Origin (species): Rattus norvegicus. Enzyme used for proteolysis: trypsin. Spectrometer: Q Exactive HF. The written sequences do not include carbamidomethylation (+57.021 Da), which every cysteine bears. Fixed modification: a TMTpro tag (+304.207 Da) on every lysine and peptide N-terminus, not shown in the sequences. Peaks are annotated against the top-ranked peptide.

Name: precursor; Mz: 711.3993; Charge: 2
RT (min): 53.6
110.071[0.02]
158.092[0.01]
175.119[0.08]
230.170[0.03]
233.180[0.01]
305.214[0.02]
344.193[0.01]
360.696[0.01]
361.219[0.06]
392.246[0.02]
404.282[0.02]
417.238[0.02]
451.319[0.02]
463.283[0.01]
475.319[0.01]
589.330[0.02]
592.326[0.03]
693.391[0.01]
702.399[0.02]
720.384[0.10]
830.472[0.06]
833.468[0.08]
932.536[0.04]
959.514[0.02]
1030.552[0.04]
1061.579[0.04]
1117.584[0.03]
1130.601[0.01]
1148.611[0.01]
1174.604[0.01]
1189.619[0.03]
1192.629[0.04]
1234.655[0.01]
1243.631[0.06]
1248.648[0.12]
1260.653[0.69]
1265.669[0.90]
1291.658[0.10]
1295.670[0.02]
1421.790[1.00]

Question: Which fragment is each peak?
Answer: 175.119 (y(1) +R) | 361.219 (y(3) +SV) | 589.330 (y(5) +VE) | 830.472 (y(7) +QI) | 959.514 (y(8) +E) | 1030.552 (y(9) +A) | 392.246 (b(1) +S) | 463.283 (b(2) +A) | 592.326 (b(3) +E) | 720.384 (b(4) +Q) | 833.468 (b(5) +I) | 932.536 (b(6) +V) | 1061.579 (b(7) +E) | 1148.611 (b(8) +S) | 158.092 (y(1)-NH3) | 344.193 (y(3)-NH3) | 1130.601 (b(8)-H2O) | 702.399 (prec-H2O^2+) | 1421.790 (prec) | 305.214 (tag ion)

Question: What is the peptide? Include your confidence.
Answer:
1. SAEQIVESVR (99%)